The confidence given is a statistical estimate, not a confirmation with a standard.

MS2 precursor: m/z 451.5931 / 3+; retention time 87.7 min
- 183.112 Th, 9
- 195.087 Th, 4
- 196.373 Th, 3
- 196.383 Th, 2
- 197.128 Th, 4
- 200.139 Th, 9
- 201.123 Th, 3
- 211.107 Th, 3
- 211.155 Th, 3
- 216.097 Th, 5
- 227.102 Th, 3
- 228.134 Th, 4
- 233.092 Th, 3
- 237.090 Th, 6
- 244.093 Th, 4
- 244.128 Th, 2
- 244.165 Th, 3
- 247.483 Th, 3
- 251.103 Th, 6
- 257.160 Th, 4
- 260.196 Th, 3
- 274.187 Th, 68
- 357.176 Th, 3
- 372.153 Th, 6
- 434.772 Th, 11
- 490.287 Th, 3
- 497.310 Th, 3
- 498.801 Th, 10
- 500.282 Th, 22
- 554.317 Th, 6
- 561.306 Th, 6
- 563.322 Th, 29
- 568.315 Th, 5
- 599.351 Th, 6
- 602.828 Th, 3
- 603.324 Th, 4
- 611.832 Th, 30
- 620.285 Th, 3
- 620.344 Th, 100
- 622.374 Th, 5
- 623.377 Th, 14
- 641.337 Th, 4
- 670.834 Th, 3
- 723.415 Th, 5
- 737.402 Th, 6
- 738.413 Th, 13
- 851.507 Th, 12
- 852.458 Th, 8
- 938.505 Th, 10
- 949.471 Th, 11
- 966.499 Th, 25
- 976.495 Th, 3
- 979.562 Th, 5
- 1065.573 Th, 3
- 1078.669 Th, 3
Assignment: INEQIRVPEVR
Match confidence: 99%
Modified residues: none | Calculated monoisotopic mass: 1351.7572 Da | From protein: Translation initiation factor IF-3 (infC, Q8KAM9) | Protein positions: 18-28 | Taxon: Chlorobaculum tepidum
What each peak is: y10(2+) 620.34, y2 274.19, y10-17(2+) 611.83, y9(2+) 563.32, y4 500.28, y7-17 851.51, y7(2+) 434.77, y8(2+) 498.80, a2 200.14, y9-18(2+) 554.32, y5 599.35, int NEQ 372.15, int NE-28 216.10, y8-17 979.56, b2 228.13, int VP 197.13, y2-17 257.16, int NE 244.09, y8-17(2+) 490.29, b3 357.18, int PE 227.10, b2-17 211.11

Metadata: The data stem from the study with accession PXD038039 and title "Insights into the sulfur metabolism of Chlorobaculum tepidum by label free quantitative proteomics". The sample analysed here came from Chlorobaculum tepidum TLS. Sample conditions: material: whole cell lysate; time: 20 hours post incubation. Cleaved with trypsin. The data were collected using HCD fragmentation.